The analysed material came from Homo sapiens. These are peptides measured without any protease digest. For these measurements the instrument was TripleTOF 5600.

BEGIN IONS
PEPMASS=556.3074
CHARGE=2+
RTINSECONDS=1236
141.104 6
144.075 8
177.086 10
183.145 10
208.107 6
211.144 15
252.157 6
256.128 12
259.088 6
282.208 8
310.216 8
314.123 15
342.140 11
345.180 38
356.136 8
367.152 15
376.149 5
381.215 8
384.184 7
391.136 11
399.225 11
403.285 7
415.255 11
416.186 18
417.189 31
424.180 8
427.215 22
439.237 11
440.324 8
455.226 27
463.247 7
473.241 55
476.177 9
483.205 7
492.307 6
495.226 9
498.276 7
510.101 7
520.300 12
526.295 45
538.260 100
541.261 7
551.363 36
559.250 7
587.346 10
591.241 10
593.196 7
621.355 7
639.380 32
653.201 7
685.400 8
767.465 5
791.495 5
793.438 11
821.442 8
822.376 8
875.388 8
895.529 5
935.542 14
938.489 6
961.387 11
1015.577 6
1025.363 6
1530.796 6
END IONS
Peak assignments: 177.09 -> y2+; 256.13 -> int. PAS; 310.22 -> int. PIV; 345.18 -> y4+; 399.23 -> a4+; 427.22 -> b4+; 455.23 -> y5-H2O+; 473.24 -> y5+; 526.30 -> b5+; 551.36 -> int. PIVIQ; 621.36 -> b6-H2O+; 639.38 -> b6+; 685.40 -> y7+; 767.47 -> b7+; 895.53 -> y9+; 935.54 -> b9+
Possible peptides:
1. DTPIVIQPASA	99%
Molecular formula: C49H82N12O17; Calculated monoisotopic mass: 1110.5921 Da; Cleavages seen: 6 of 10; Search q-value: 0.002; Protein: DnaJ homolog subfamily C member 5 (DNAJC5, Q9H3Z4); Protein's organism: Homo sapiens